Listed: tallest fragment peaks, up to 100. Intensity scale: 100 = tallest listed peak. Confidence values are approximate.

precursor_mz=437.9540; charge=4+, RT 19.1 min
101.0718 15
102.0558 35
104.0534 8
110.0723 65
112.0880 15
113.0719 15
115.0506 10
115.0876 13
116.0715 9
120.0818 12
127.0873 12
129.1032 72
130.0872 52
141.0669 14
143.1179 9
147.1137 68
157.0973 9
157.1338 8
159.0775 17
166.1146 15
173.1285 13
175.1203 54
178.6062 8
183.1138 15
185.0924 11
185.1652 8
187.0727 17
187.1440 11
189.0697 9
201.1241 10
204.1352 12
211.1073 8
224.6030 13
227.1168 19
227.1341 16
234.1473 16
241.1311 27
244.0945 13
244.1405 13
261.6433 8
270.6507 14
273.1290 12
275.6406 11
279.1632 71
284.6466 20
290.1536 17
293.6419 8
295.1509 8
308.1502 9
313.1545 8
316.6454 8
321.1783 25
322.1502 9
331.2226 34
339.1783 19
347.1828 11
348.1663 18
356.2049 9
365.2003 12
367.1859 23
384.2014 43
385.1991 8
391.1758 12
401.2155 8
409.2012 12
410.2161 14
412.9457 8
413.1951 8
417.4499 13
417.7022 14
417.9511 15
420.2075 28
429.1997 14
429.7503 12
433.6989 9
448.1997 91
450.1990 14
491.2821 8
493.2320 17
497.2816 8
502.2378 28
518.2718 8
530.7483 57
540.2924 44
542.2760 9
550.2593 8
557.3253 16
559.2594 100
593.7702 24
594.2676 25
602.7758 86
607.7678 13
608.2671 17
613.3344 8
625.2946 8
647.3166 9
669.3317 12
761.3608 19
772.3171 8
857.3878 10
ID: SRM(+15.99)GPSGGEGMEPERR (99%)
Modified residues: oxidation on M3 | Molecular formula: C67H113N25O26S2 | Monoisotopic mass: 1747.7730 Da | Species: Homo sapiens
Matched peaks:
* 102.0558 = E immonium
* 104.0534 = M immonium
* 112.0880 = R-17 immonium
* 115.0506 = GG internal
* 157.0973 = PS-28 internal
* 159.0775 = GE-28 internal
* 166.1146 = y2^2
* 175.1203 = y1
* 185.0924 = PS internal
* 187.0727 = GE internal
* 189.0697 = GM internal
* 224.6030 = b4^2
* 227.1168 = b2-17
* 244.0945 = GGE internal
* 244.1405 = b2
* 270.6507 = y4-17^2
* 273.1290 = b5^2
* 279.1632 = y4^2
* 316.6454 = b6^2
* 331.2226 = y2
* 384.2014 = b4-64
* 391.1758 = b3
* 409.2012 = y6^2
* 420.2075 = a4
* 429.1997 = y7-17^2
* 433.6989 = p-17^4
* 448.1997 = b4
* 493.2320 = y8-18^2
* 502.2378 = y8^2
* 530.7483 = y9^2
* 540.2924 = y4-17
* 550.2593 = y10-18^2
* 557.3253 = y4
* 559.2594 = y10^2
* 593.7702 = y11-18^2
* 594.2676 = y11-17^2
* 602.7758 = y11^2
* 669.3317 = y5-17
* 857.3878 = y7-17

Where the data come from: The material is from Homo sapiens. Recorded for this sample: method: Q Exactive, LC-MS/MS. The peptides result from digestion with trypsin. Dissociation method: HCD.